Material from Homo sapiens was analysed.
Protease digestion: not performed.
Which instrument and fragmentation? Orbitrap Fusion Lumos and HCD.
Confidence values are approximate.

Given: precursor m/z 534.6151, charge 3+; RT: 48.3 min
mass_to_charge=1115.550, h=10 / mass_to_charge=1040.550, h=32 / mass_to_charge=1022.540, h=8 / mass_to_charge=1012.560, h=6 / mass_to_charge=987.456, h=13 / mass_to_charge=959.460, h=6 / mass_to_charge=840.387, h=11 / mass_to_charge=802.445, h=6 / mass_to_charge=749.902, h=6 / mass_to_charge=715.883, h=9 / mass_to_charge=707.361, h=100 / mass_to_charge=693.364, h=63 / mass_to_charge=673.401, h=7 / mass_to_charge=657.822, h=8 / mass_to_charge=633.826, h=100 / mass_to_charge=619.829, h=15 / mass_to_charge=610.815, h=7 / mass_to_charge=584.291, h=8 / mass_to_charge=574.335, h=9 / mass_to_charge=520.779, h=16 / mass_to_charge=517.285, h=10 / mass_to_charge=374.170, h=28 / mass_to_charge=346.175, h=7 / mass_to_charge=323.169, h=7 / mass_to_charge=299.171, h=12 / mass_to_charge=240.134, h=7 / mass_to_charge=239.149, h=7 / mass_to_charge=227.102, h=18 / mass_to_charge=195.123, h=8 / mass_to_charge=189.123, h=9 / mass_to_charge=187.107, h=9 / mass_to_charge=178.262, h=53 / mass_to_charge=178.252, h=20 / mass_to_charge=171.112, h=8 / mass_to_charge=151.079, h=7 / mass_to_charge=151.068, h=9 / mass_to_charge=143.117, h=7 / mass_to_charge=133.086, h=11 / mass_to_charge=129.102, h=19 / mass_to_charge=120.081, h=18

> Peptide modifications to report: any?
No, there is none to report.

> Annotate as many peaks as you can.
b12++ at 707.361, b11++ at 633.826, b9+ at 1040.550, internal PEF at 374.170, internal PE at 227.102, F immonium at 120.081, b9++ at 520.779, b3+ at 299.171, y2+ at 189.123, b5+ at 574.335, b2+ at 171.112, b9-H2O+ at 1022.540, a2+ at 143.117, b6+ at 673.401, a9+ at 1012.560, b7+ at 802.445

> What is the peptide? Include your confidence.
VAQKFVETHPEFIG - firm, 99%

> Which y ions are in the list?
y2.

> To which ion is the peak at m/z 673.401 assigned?
The annotation at m/z 673.401 is b6+, which stands for the first 6 residues (VAQKFV), charge 1+.